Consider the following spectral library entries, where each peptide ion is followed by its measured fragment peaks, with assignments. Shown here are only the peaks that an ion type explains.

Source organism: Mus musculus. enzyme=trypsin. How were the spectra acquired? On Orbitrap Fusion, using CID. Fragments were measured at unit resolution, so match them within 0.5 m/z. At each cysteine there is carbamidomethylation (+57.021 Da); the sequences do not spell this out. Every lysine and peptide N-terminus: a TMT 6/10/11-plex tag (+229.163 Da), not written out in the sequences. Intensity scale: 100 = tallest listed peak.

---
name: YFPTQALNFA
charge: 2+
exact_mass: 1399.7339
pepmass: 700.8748
MZ: [237.27,351.27,447.41,464.35,540.42,692.16,738.51,861.65,866.63,937.55,1050.76,1164.74]
intensity: [19.0,19.8,23.0,12.9,70.7,79.7,21.1,40.7,49.0,95.3,100.0,68.5]
annotation: ["y2","y3","y4-NH3","y4","b2","prec-H2O 2+","b4","y8","b5","b6","b7","b8"]
P(correct): 0.99